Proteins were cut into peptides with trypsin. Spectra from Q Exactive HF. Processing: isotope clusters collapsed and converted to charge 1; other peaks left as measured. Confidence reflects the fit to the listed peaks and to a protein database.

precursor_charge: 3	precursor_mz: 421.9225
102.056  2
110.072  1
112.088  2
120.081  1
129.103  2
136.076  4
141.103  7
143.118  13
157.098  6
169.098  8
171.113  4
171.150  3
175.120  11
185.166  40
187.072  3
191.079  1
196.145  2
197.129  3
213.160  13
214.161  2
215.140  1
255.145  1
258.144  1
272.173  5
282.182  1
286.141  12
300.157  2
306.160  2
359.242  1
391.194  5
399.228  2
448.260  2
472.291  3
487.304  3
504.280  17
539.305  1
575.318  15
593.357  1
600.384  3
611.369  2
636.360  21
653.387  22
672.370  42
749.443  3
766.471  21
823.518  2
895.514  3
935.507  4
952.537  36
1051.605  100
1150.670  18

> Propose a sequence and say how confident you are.
* LVVGELPQRPR (0.99)

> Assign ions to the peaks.
102.056 is immonium E; 112.088 is immonium R-NH3; 129.103 is internal VG-CO; 157.098 is internal VG; 175.120 is y1; 185.166 is a2; 187.072 is internal GE; 213.160 is b2; 255.145 is y2-NH3; 272.173 is y2; 286.141 is internal VGE; 300.157 is internal GEL; 399.228 is internal VGEL; 448.260 is y7++; 539.305 is y4-NH3; 636.360 is y5-NH3; 653.387 is y5; 749.443 is y6-NH3; 766.471 is y6; 895.514 is y7; 935.507 is y8-NH3; 952.537 is y8; 1051.605 is y9; 1150.670 is y10

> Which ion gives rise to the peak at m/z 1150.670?
What appears at m/z 1150.670 is y10, namely the last 10 residues (VVGELPQRPR), charge 1+.

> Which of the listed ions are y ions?
y1, y2, y5, y6, y7, y8, y9 and y10.

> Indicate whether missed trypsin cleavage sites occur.
No missed sites.

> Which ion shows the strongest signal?
For m/z 1051.605, the assignment is y9: the last 9 residues (VGELPQRPR), charge 1+.